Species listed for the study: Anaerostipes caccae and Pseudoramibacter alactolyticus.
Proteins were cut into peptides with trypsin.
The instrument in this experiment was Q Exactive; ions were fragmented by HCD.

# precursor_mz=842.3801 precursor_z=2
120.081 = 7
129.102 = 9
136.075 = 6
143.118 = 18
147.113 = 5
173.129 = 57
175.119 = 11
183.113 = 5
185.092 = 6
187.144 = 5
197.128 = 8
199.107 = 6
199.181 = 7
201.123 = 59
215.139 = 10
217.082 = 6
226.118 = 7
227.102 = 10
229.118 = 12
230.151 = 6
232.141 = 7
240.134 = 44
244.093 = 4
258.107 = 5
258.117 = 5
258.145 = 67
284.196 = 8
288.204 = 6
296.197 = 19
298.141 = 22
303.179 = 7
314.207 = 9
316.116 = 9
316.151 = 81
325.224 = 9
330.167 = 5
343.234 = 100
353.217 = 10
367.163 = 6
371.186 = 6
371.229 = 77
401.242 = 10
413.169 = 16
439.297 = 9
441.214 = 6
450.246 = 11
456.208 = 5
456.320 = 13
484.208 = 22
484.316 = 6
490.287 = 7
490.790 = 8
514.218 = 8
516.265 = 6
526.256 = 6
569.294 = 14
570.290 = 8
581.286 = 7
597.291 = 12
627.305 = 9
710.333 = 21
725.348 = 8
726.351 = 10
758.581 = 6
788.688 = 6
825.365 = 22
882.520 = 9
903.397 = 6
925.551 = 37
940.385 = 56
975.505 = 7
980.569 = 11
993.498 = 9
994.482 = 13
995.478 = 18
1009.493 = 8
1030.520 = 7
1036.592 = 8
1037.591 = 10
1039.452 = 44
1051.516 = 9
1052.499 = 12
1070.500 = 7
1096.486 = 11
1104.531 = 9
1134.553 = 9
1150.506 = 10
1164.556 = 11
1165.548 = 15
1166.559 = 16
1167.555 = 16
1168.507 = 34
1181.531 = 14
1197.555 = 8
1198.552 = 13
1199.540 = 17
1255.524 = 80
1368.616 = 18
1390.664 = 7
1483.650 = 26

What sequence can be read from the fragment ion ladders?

The precursor appears at m/z 842.3801 with charge 2+; its neutral mass is 1682.746 Da.

y series from the C-terminal end, starting value H2O + H+ (19.018):
y1 175.119: +156.101 = R
y2 232.141: +57.022 = G
y3 303.179: +71.038 = A
y4 450.246: +147.067 = F
y5 581.286: +131.040 = M
y6 710.333: +129.047 = E
y7 825.365: +115.032 = D
y8 940.385: +115.020 = D
y9 1039.452: +99.067 = V
y10 1168.507: +129.055 = E
y11 1255.524: +87.017 = S
y12 1368.616: +113.092 = L/I
y13 1483.650: +115.034 = D
Taking the last y ion from MH+ leaves 200.10 = a gap that fits L/I + S, or T + V (order open)

The b-ion series, read from the N-terminus, with a start of 1.007 (one proton):
b2 201.123: +200.116 = a gap that fits L/I + S, or T + V (order open)
b3 316.151: +115.028 = D
b5 516.265: +200.114 = a gap that fits L/I + S, or T + V (order open)

That gives <200.116>DLSEVDDEMFAGR; these steps do not settle the rest. I and L are not distinguished.

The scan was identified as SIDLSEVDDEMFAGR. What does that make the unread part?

SI weighs 200.116, for the gap of 200.116.
Total: 1682.746 Da calculated, 1682.746 Da from the precursor.

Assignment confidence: 99%
What each peak is:
F immonium 120.081
a2 173.129
y1 175.119
b2-H2O 183.113
b2 201.123
y2 232.141
b3-H2O 298.141
y3 303.179
b3 316.151
int. LSE 330.167
y4 450.246
b5 516.265
y5 581.286
b6-H2O 627.305
y6 710.333
y7 825.365
y8 940.385
y9 1039.452
y10 1168.507
y11 1255.524
y12 1368.616
y13 1483.650